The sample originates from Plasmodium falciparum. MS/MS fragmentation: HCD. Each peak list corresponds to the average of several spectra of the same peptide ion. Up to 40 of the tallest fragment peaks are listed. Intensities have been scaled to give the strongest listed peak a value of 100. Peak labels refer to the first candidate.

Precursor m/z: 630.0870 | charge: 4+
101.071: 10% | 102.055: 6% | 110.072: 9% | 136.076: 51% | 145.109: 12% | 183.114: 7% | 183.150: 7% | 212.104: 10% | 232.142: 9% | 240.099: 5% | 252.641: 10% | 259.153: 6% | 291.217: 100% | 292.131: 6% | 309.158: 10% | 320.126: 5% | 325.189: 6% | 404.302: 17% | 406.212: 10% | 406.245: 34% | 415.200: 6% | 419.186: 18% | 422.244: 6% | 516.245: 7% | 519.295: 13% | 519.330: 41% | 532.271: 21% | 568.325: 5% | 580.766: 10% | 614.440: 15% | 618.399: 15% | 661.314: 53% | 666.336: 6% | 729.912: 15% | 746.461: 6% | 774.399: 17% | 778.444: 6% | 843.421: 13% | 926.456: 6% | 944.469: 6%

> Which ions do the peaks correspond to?
291.217 -> y1 +K(itraq4) | 406.245 -> y2 +D | 519.330 -> y3 +I | 618.399 -> y4 +V | 746.461 -> y5 +Q | 519.295 -> y7(2+) +YQ | 729.912 -> y11(2+) | 778.444 -> y12(2+) +P | 259.153 -> b1 +(itraq4)-N | 419.186 -> b2 +C(cam) | 532.271 -> b3 +I | 661.314 -> b4 +E | 774.399 -> b5 +I | 843.421 -> b6-18 | 944.469 -> b7-18 | 212.104 -> internal PN | 292.131 -> internal YQ | 309.158 -> internal PPN | 325.189 -> internal PNL | 406.212 -> internal PPPN | 422.244 -> internal PPNL | 516.245 -> internal C(cam)IEI | 101.071 -> imm(Q) | 102.055 -> imm(E) | 136.076 -> imm(Y) | 145.109 -> tag ion

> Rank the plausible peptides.
(itraq4)-NC(cam)IEISTPPPNLYQQVIDK(itraq4) (confidence 99%)

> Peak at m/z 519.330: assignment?
m/z 519.330: y3, the last 3 residues (IDK), charge 1+.

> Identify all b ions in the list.
b1, b2, b3, b4 and b5.